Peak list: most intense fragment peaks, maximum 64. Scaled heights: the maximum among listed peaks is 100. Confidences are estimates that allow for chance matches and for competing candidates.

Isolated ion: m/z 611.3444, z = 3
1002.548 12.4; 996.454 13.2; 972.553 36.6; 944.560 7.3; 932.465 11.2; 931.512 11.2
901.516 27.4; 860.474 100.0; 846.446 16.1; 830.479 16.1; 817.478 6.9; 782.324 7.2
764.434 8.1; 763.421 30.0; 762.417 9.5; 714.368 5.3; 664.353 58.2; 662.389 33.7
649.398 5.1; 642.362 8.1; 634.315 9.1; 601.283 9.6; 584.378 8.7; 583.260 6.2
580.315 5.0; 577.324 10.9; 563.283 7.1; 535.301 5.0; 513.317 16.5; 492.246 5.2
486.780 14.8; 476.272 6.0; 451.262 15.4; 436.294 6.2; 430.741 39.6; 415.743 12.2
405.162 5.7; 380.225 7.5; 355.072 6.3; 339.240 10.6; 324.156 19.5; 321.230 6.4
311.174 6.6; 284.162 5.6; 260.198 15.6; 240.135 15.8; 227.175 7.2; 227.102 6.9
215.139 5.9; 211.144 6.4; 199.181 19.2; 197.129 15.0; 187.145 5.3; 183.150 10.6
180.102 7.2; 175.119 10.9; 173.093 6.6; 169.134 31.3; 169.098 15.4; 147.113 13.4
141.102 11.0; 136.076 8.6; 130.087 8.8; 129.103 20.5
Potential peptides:
#1 KPLPPEPAAAPVSTSELK: 0.99
Elemental formula: C83H138N20O26
Monoisotopic mass: 1831.0091 Da
Precursor mass error: +1.2 ppm
Intensity explained: 76%
Backbone bonds with an ion: 13 of 17
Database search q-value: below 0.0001
Organism: Homo sapiens
Precursor neutral mass: 1831.011 Da
Order not shown by the fragments: K1-L3, P5-E6, S15-E16
Labelled peaks:
y1+ 147.113
y2+ 260.198
y4+ 476.272
y5+ 577.324
y6+ 664.353
y7+ 763.421
y8+ 860.474
y8++ 430.741
y9+ 931.512
y10+ 1002.548
b3+ 339.240
b4+ 436.294
b6+ 662.389
b7++ 380.225
b8+ 830.479
b8++ 415.743
b9+ 901.516
b9++ 451.262
b10+ 972.553
b10++ 486.780
y1-H2O+ 129.103
y1-NH3+ 130.087
b3-H2O+ 321.230
a10+ 944.560
internal PA-CO 141.102
internal PA 169.098
internal PV-CO 169.134
internal PL-CO 183.150
internal PV 197.129
internal PL 211.144
internal PE 227.102
internal PAA 240.135
internal PVS 284.162
internal PAAA 311.174
internal PPE 324.156
internal STSE 405.162
internal PPEPA 492.246
internal PPEPAA 563.283
internal PVSTSE 601.283

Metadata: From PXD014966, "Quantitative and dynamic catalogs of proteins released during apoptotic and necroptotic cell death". This sample is of Homo sapiens origin. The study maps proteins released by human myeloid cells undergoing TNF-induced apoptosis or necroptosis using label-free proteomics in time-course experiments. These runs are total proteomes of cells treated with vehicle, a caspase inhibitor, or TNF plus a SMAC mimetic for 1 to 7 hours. Recorded for this sample: time: 3 h; method: label-free. The proteins were cleaved with trypsin. MS2 fragmentation method: HCD.